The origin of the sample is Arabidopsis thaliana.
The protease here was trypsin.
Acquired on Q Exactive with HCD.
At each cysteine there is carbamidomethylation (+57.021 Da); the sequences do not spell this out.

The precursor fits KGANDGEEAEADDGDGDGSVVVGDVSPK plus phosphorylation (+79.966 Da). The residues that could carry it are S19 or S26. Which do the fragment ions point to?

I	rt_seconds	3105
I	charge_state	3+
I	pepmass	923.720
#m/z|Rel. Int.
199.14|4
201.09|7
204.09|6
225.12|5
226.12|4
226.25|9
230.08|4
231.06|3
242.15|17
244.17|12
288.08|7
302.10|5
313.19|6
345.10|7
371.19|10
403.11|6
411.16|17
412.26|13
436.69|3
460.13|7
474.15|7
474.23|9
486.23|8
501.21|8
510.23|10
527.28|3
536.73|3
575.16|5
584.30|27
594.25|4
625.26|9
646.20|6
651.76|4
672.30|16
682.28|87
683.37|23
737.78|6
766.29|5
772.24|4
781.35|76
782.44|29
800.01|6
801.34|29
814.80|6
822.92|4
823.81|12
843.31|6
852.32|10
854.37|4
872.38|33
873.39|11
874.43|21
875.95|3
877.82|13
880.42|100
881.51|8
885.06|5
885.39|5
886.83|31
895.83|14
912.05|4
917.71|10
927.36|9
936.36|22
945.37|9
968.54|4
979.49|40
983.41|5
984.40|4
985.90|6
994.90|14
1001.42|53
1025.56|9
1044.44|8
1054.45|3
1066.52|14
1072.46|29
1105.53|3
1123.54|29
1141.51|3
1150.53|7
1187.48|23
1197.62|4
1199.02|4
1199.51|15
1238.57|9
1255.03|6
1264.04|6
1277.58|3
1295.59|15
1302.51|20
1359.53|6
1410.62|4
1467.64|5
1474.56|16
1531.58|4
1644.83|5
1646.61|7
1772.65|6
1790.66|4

What is seen for y6 at 682.28, y7 at 781.35 and y8 at 880.42 fits S26 and does not fit S19. The location is S26: KGANDGEEAEADDGDGDGSVVVGDVS[Phospho]PK.

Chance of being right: 99%
Explained peaks: {"244.17": "y2", "411.16": "y3", "510.23": "y4", "625.26": "y5", "682.28": "y6", "781.35": "y7", "880.42": "y8", "979.49": "y9", "1066.52": "y10", "1123.54": "y11", "1238.57": "y12", "1295.59": "y13", "1410.62": "y14", "1467.64": "y15", "486.23": "b5", "672.30": "b7", "801.34": "b8", "872.38": "b9", "436.69": "b9++", "1001.42": "b10", "501.21": "b10++", "1072.46": "b11", "536.73": "b11++", "1187.48": "b12", "594.25": "b12++", "1302.51": "b13", "651.76": "b13++", "1359.53": "b14", "1474.56": "b15", "737.78": "b15++", "1531.58": "b16", "766.29": "b16++", "1646.61": "b17", "823.81": "b17++", "852.32": "b18++", "1790.66": "b19", "895.83": "b19++", "945.37": "b20++", "994.90": "b21++", "1044.44": "b22++", "313.19": "y3-H3PO4", "412.26": "y4-H3PO4", "527.28": "y5-H3PO4", "584.30": "y6-H3PO4", "683.37": "y7-H3PO4", "782.44": "y8-H3PO4", "881.51": "y9-H3PO4", "968.54": "y10-H3PO4", "1025.56": "y11-H3PO4", "1105.53": "y11-H2O", "1197.62": "y13-H3PO4", "1277.58": "y13-H2O", "854.37": "b9-H2O", "983.41": "b10-H2O", "984.40": "b10-NH3", "1054.45": "b11-H2O", "814.80": "b17-H2O++", "843.31": "b18-H2O++", "1772.65": "b19-H2O", "886.83": "b19-H2O++", "936.36": "b20-H2O++", "985.90": "b21-H2O++", "917.71": "parent-H2O+++", "199.14": "VV internal", "201.09": "EA internal", "230.08": "ND internal", "231.06": "DD internal", "288.08": "DDG internal", "302.10": "DGE internal", "345.10": "DGDG internal", "371.19": "VVGD internal", "403.11": "DDGD internal"}